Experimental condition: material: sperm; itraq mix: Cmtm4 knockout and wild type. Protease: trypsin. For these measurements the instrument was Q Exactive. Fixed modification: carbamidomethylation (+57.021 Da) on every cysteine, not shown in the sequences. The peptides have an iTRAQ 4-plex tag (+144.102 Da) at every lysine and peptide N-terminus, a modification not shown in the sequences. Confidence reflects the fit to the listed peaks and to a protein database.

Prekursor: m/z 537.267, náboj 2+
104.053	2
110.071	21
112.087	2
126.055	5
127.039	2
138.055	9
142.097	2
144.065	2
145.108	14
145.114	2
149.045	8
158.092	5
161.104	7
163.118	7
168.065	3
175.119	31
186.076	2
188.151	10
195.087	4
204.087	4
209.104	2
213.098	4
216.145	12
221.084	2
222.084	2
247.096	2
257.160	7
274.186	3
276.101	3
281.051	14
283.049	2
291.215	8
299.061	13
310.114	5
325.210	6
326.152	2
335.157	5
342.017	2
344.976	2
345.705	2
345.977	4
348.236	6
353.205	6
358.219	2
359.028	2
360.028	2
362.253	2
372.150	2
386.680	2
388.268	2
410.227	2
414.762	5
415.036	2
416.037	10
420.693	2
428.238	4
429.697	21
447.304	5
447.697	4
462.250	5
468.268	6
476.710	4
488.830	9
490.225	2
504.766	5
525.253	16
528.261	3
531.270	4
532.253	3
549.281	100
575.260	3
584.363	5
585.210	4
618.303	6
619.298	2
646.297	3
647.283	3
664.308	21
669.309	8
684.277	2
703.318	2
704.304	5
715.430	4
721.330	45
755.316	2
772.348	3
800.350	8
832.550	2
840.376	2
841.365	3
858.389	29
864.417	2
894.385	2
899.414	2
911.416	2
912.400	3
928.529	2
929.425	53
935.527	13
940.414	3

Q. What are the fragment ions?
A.
y1 +R: 175.119
y2 +V: 274.186
y4 +GM: 462.250
y5 +S: 549.281
y6 +N(+0.98): 664.308
y7 +G: 721.330
y8 +H: 858.389
y8²⁺: 429.697
b1 +A: 216.145
b2 +H: 353.205
b3 +G: 410.227
b4 +N(+0.98): 525.253
b6 +SG: 669.309
b6²⁺: 335.157
b7 +M: 800.350
b8 +V: 899.414
y1-NH3: 158.092
y2-NH3: 257.160
y5-H2O: 531.270
y5-NH3: 532.253
y6-H2O: 646.297
y6-NH3: 647.283
y7-H2O: 703.318
y7-NH3: 704.304
y8-H2O: 840.376
y8-NH3: 841.365
y8-H2O²⁺: 420.693
b6-H2O²⁺: 326.152
a1: 188.151
a2: 325.210
a7: 772.348
prec-H2O²⁺: 528.261
int. HG: 195.087
int. SGM: 276.101
int. HGN(+0.98): 310.114
imm. M: 104.053
imm. H: 110.071
imm. R-NH3: 112.087
intact tag: 145.108

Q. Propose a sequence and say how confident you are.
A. {"AHGN(+0.98)SGMVR": 0.99}